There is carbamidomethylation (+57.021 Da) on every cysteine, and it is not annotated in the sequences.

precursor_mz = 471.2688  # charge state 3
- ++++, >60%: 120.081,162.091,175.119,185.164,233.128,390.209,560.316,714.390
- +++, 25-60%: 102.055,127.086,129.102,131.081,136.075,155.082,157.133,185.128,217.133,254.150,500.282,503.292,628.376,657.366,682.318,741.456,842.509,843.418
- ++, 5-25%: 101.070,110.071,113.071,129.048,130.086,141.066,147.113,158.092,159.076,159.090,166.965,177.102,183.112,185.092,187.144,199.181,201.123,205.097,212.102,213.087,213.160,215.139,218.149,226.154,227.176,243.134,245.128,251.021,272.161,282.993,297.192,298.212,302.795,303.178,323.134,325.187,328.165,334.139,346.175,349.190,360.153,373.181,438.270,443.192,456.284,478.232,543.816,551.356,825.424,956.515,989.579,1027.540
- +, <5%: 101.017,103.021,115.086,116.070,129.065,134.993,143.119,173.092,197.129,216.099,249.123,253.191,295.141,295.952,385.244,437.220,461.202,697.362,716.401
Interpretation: GTLLALEGPGLSQR, confident
Calculated mass: 1410.7831 Da; Precursor mass error: +1.1 ppm; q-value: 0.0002; From protein: Thrombospondin-2 (THBS2, P35442); Species: Homo sapiens; Precursor neutral mass: 1410.785 Da; Order taken from the database: G1-T2
Labelled peaks: 175.119 y1; 303.178 y2; 390.209 y3; 503.292 y4; 560.316 y5; 657.366 y6; 714.390 y7; 843.418 y8; 956.515 y9; 1027.540 y10; 159.076 b2; 272.161 b3; 385.244 b4; 456.284 b5; 158.092 y1-NH3; 373.181 y3-NH3; 697.362 y7-NH3; 349.190 y7-NH3 2+; 825.424 y8-H2O; 141.066 b2-H2O; 254.150 b3-H2O; 438.270 b5-H2O; 551.356 b6-H2O; 131.081 a2; 212.102 int(GPG); 298.212 int(LLA); 325.187 int(GPGL); 101.070 Q immonium; 102.055 E immonium

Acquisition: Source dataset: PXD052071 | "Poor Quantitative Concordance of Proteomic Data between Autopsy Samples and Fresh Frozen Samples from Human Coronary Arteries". Sample source (organism): Homo sapiens. The sample: material: left anterior descending coronary artery, distal segment. Digestion protease: trypsin. The fragmentation method was HCD, and the measurements were made on Q Exactive HF.